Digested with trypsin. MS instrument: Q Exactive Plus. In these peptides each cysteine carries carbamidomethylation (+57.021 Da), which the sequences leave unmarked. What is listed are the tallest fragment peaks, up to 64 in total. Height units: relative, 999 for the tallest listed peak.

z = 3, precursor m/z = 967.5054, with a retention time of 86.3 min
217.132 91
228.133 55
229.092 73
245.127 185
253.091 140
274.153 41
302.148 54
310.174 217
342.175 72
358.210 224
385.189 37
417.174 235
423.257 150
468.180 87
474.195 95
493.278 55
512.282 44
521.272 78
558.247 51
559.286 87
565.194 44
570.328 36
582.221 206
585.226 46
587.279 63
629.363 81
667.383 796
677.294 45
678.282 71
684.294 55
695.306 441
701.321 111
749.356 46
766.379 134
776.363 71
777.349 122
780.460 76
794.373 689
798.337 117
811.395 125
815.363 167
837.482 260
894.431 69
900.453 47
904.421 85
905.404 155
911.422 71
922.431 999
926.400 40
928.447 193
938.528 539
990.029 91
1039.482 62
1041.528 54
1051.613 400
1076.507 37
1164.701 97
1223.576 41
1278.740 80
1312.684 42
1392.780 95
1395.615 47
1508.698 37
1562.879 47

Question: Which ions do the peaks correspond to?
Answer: 217.132 -> internal PF-CO; 228.133 -> internal NL; 229.092 -> internal NN; 245.127 -> internal PF; 253.091 -> b2+; 302.148 -> internal PGF; 310.174 -> y2+; 342.175 -> internal LNN; 358.210 -> internal LPF; 417.174 -> internal PGFD; 423.257 -> y3+; 468.180 -> b4+; 474.195 -> internal PGFDG; 521.272 -> internal PFLY; 565.194 -> b5-NH3+; 570.328 -> y4+; 582.221 -> b5+; 587.279 -> internal PGFDGL; 667.383 -> y5+; 677.294 -> b6-H2O+; 678.282 -> b6-NH3+; 695.306 -> b6+; 766.379 -> a7+; 776.363 -> b7-H2O+; 777.349 -> b7-NH3+; 780.460 -> y6+; 794.373 -> b7+; 837.482 -> y7+; 894.431 -> a8+; 904.421 -> b8-H2O+; 905.404 -> b8-NH3+; 922.431 -> b8+; 938.528 -> y8+; 990.029 -> y18++; 1051.613 -> y9+; 1076.507 -> b10+; 1164.701 -> y10+; 1223.576 -> b11+; 1278.740 -> y11+; 1392.780 -> y12+; 1395.615 -> b13+; 1508.698 -> b14+; 1562.879 -> y14+

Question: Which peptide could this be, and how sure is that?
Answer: HDSQNLVQPGFDGLNNLITGLPFLYK (99%)

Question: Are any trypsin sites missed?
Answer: No missed cleavages.